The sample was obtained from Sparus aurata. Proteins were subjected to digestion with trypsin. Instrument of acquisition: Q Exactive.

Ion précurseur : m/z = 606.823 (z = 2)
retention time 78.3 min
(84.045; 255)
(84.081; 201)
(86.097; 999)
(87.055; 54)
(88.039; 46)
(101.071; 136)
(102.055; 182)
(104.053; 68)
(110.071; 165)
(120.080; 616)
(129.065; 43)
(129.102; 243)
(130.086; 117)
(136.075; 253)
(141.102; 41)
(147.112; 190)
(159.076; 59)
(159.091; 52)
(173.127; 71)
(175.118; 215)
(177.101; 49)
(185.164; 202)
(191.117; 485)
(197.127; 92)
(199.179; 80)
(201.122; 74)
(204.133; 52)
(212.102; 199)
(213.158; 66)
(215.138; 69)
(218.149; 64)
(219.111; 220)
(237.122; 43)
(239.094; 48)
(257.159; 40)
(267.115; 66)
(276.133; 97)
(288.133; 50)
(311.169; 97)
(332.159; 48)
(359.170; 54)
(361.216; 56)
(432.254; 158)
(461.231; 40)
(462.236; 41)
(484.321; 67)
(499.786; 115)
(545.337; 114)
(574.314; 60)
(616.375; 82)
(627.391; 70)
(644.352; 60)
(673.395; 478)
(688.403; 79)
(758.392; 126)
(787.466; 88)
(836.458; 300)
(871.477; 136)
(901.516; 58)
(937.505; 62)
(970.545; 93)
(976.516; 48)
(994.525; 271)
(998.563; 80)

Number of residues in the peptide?
A total of 12 residues.

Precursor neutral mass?
The value is 1211.631 Da, the product of (m/z − 1.00728) and 2.

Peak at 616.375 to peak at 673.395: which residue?
The spacing comes out at 57.020. That corresponds to glycine (G), residue mass 57.021.

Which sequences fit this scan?
AFGTYGAIASVR
Confidence: almost certain

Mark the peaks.
86.097 is immonium L/I, 101.071 is int GA-CO, 120.080 is immonium F, 129.065 is int GA, 136.075 is immonium Y, 159.076 is int GT, 175.118 is y_1, 191.117 is a_2, 219.111 is b_2, 257.159 is y_2-NH3, 276.133 is b_3, 359.170 is b_4-H2O, 361.216 is y_3, 432.254 is y_4, 545.337 is y_5, 616.375 is y_6, 673.395 is y_7, 836.458 is y_8, 937.505 is y_9, 976.516 is y_10-H2O, 994.525 is y_10

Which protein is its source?
La ribonucleoprotein 6, translational regulator a (LARP6, A0A671XEV5), residues 414 to 425.